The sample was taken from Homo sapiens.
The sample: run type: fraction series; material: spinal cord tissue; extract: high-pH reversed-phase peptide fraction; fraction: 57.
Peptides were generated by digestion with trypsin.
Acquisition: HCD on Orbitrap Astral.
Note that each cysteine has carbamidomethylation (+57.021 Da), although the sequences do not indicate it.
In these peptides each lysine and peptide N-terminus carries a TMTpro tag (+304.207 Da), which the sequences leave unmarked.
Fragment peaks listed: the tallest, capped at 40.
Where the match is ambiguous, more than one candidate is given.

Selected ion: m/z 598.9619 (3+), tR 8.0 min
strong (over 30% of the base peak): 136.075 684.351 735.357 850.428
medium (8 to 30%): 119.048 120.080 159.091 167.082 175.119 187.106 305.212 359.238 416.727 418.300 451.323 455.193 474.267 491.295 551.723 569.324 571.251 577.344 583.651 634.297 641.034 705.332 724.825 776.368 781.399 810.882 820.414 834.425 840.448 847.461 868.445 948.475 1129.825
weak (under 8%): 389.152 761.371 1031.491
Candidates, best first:
1) WEDVNAAACDLAR | 99%
Modified residues: only the fixed ones
Formula: C70[13C]7H120N20[15N]2O25S
Monoisotopic mass: 1793.8691 Da
Intensity explained: 30%
Backbone bonds with an ion: 10 of 12
Precursor neutral mass: 1793.864 Da
Order not fixed by the main ion series: E2-D3, L11-A12
Peak identities: {"immonium W": 159.091, "y1": 175.119, "tag ion": 305.212, "y3": 359.238, "y4": 474.267, "b1": 491.295, "y5": 634.297, "y6": 705.332, "b3": 735.357, "y7": 776.368, "b4": 834.425, "b5": 948.475}